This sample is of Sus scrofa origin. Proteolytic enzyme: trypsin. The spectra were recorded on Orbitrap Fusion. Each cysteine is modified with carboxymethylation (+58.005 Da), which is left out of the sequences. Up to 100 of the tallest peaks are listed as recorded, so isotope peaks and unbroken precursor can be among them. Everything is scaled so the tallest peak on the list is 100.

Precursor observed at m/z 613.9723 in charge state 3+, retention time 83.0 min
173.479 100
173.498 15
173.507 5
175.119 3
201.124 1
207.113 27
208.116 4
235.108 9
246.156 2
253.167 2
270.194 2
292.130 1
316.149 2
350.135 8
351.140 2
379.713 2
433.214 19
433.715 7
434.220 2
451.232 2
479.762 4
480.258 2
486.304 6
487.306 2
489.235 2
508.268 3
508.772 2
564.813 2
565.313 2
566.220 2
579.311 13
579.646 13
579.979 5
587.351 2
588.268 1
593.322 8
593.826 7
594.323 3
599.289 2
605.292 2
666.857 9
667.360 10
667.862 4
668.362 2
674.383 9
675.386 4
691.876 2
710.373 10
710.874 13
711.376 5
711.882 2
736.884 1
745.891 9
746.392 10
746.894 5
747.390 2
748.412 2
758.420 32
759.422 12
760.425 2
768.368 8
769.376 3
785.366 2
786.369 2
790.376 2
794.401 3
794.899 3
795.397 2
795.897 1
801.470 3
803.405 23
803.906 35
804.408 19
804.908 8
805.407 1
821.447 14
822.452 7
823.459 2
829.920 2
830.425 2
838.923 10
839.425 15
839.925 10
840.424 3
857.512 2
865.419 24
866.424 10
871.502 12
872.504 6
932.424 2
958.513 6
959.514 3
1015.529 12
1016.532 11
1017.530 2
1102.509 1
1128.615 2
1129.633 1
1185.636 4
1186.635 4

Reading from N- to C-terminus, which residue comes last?
R = arginine.

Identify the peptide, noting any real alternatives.
YADASFGLGHFSTPLTR
Chance of being right: 99%

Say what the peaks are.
{"803.906": "y15^2 13C", "207.113": "a2", "803.405": "y15^2", "804.408": "y15^2 13C2", "839.425": "y16^2 13C", "821.447": "y7", "710.874": "y13^2 13C", "1015.529": "y9", "1016.532": "y9 13C", "838.923": "y16^2", "746.392": "y14^2 13C", "710.373": "y13^2", "667.360": "y12^2 13C", "839.925": "y16^2 13C2", "235.108": "b2", "674.383": "y6", "745.891": "y14^2", "666.857": "y12^2", "593.322": "y11^2", "804.908": "y15^2 13C3", "350.135": "b3", "593.826": "y11^2 13C", "822.452": "y7 13C", "486.304": "y4", "958.513": "y8", "711.376": "y13^2 13C2", "746.894": "y14^2 13C2", "1185.636": "y11", "667.862": "y12^2 13C2", "675.386": "y6 13C", "479.762": "y8^2", "1186.635": "y11 13C", "208.116": "a2 13C", "594.323": "y11^2 13C2", "959.514": "y8 13C", "794.401": "y15-H2O^2", "175.119": "y1", "508.268": "y9^2", "840.424": "y16^2 13C3", "794.899": "y15-H2O^2 13C", "508.772": "y9^2 13C", "587.351": "y5", "564.813": "y10^2", "668.362": "y12^2 13C3", "1017.530": "y9 13C2", "747.390": "y14^2 13C3", "487.306": "y4 13C", "795.397": "y15-H2O^2 13C2", "830.425": "y16-H2O^2 13C", "351.140": "b3 13C", "711.882": "y13^2 13C3", "823.459": "y7 13C2", "565.313": "y10^2 13C", "1128.615": "y10", "829.920": "y16-H2O^2", "292.130": "int(SFG)", "736.884": "y14-H2O^2", "795.897": "y15-H2O^2 13C3"}

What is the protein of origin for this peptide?
Amine oxidase (A0A480TJ91), residues 384 to 400; the same sequence is also encoded elsewhere (other genes: 12).

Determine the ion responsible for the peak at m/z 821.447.
Peak at m/z 821.447, assigned y7: the last 7 residues (FSTPLTR), charge 1+.

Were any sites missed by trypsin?
There are none.